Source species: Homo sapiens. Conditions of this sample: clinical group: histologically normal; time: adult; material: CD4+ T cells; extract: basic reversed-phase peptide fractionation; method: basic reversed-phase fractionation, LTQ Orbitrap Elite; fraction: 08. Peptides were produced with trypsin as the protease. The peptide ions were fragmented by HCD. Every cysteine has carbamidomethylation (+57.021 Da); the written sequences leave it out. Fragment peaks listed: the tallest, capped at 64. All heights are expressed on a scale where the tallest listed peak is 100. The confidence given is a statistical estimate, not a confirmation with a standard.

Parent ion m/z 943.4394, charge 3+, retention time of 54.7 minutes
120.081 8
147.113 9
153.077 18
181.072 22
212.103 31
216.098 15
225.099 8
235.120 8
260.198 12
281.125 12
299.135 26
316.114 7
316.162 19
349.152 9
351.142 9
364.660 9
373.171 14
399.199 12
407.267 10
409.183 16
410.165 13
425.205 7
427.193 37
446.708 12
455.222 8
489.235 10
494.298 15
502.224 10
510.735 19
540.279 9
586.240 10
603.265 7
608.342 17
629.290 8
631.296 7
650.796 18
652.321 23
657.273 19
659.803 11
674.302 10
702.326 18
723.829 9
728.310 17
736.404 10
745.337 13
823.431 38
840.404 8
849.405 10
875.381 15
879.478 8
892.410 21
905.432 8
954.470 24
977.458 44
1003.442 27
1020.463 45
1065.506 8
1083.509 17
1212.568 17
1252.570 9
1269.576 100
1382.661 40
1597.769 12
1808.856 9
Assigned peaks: 147.113 = y1, 260.198 = y2, 407.267 = y3, 494.298 = y4, 608.342 = y5, 736.404 = y6, 823.431 = y7, 954.470 = y8, 1083.509 = y9, 1212.568 = y10, 1269.576 = y11, 1382.661 = y12, 1597.769 = y14, 1808.856 = y16, 181.072 = b1, 603.265 = b5, 674.302 = b6, 745.337 = b7, 373.171 = b7(2+), 892.410 = b8, 446.708 = b8(2+), 1020.463 = b9, 510.735 = b9(2+), 659.803 = b12(2+), 723.829 = b13(2+), 1003.442 = b18(2+), 1065.506 = y9-H2O, 1252.570 = y11-NH3, 351.142 = b3-H2O, 502.224 = b9-NH3(2+), 650.796 = b12-H2O(2+), 153.077 = a1, 212.103 = PN internal, 216.098 = SQ internal, 235.120 = PH internal, 281.125 = PNS-H2O internal, 299.135 = PNS internal, 316.114 = GEE internal, 349.152 = NSF internal, 427.193 = QPNS internal, 540.279 = PNSQI internal, 652.321 = PHAAFQ internal, 120.081 = imm F
Sequence: [Carbamyl]-HSTPHAAFQPNSQIGEEMSQNSFIK - confident
Mods: carbamylation on the N-terminus
Chemical formula: C121H182N36O41S
Theoretical neutral mass: 2827.2984 Da
Protein: Apoptotic chromatin condensation inducer in the nucleus (ACIN1, Q9UKV3)
Location: 114-138
Species: Homo sapiens
Order taken from the database: S2-H5, P10-N11